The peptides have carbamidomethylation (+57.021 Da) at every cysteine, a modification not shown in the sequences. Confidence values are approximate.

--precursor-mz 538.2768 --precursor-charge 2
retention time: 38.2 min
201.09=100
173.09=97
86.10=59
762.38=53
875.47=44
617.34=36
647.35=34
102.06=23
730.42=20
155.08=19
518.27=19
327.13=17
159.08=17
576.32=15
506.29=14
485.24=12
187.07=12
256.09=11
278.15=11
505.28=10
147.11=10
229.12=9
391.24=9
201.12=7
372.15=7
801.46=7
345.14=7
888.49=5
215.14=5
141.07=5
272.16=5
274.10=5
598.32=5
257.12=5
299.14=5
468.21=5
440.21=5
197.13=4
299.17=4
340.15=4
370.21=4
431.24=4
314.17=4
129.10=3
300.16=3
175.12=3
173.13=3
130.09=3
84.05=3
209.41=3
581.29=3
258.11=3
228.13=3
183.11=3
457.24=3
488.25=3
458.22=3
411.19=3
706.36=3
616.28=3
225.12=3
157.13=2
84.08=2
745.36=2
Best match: AELDAANLMK
Conf.: firm, 99%
Molecular formula: C45H78N12O16S; Calculated mass: 1074.5379 Da; Precursor mass error: +1.0 ppm; Taxon: Synechocystis sp.; Neutral mass: 1074.539 Da; Residues whose order the peaks leave open: A1-E2
Labelled peaks:
mz,ion
84.05,Imm-E-H2O
84.08,Imm-K-NH3
86.10,Imm-L/I
102.06,Imm-E
129.10,y1-H2O
130.09,y1-NH3
147.11,y1
159.08,int. DA-CO
173.09,a2
187.07,int. DA
201.09,b2
201.12,int. LD-CO
228.13,int. NL
229.12,int. LD
257.12,int. AAN
258.11,int. DAA
278.15,y2
299.17,int. ANL
300.16,int. LDA
314.17,b3
370.21,int. AANL
372.15,int. DAAN
391.24,y3
411.19,b4-H2O
488.25,y4-NH3
505.28,y4
576.32,y5
647.35,y6
745.36,y7-NH3
762.38,y7
875.47,y8

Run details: The sample derives from Synechocystis sp. PCC 6803 substr. GT-I. The digestion used trypsin. Setup: Q Exactive HF, HCD.